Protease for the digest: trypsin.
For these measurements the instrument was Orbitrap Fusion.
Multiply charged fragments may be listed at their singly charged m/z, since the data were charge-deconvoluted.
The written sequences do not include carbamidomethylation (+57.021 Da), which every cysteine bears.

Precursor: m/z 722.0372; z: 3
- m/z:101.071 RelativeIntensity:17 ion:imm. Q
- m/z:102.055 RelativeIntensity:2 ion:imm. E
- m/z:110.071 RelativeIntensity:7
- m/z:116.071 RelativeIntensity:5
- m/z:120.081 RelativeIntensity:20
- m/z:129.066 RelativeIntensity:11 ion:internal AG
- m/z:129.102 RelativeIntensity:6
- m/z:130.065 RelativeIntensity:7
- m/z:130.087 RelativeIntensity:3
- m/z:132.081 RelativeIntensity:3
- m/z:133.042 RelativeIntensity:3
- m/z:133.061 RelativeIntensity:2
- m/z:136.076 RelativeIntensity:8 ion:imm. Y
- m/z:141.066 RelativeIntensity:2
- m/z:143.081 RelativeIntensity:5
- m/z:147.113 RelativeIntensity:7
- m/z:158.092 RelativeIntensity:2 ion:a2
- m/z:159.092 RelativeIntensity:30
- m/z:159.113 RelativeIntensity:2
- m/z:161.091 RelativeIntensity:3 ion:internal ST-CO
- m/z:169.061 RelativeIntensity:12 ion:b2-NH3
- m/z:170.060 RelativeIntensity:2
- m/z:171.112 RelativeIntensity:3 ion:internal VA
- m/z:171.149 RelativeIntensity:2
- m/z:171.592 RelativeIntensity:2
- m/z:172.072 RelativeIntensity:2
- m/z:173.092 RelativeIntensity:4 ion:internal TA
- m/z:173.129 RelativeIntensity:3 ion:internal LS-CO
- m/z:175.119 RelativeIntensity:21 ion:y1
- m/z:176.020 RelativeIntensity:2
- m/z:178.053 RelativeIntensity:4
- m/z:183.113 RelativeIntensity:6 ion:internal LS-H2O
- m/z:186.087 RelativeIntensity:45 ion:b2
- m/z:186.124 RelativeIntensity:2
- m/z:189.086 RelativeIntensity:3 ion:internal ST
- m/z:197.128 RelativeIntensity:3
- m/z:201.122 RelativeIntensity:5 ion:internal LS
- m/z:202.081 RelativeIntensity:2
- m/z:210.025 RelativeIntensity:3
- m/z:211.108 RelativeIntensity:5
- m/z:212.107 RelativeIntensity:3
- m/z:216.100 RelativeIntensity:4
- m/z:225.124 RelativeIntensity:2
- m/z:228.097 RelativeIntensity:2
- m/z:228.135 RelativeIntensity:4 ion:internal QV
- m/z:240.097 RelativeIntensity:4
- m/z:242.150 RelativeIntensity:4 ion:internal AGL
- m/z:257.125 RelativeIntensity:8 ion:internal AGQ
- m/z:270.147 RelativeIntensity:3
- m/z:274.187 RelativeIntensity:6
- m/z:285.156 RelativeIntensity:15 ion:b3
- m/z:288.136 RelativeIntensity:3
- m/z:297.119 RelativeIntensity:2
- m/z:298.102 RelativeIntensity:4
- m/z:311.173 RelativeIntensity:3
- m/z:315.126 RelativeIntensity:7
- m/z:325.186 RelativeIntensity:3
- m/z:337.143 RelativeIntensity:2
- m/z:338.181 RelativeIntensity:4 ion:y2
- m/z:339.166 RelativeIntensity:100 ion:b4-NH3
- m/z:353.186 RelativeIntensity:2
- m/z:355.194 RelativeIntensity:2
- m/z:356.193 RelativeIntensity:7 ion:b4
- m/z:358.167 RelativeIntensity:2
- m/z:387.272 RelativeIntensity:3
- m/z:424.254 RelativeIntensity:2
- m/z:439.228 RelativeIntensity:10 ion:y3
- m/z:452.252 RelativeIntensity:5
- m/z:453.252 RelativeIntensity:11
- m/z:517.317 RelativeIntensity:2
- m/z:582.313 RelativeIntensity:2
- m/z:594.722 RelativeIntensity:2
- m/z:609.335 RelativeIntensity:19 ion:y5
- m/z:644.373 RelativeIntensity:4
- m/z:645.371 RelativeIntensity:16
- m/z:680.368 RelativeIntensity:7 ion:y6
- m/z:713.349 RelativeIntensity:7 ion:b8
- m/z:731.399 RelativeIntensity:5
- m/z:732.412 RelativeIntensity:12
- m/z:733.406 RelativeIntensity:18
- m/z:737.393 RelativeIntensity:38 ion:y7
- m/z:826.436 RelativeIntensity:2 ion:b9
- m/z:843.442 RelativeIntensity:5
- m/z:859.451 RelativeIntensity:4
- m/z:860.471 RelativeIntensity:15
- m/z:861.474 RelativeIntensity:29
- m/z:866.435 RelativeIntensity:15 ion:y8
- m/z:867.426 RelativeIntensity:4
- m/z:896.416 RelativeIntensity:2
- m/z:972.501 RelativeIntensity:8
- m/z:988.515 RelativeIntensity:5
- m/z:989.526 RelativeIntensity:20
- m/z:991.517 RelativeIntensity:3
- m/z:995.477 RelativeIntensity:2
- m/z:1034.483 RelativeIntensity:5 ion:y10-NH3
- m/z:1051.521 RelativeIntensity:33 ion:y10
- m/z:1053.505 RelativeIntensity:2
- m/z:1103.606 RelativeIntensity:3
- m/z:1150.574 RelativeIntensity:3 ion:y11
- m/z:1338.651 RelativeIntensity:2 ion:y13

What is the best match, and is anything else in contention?
GQVAGQTALSTVGQEGAGLTYR (0.99)

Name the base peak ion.
The ion b4-NH3 accounts for m/z 339.166: the first 4 residues (GQVA), charge 1+ after loss of ammonia.

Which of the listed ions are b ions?
b2, b3, b4, b8 and b9.

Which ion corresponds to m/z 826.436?
You are looking at b9 at m/z 826.436, which corresponds to the first 9 residues (GQVAGQTAL), charge 1+.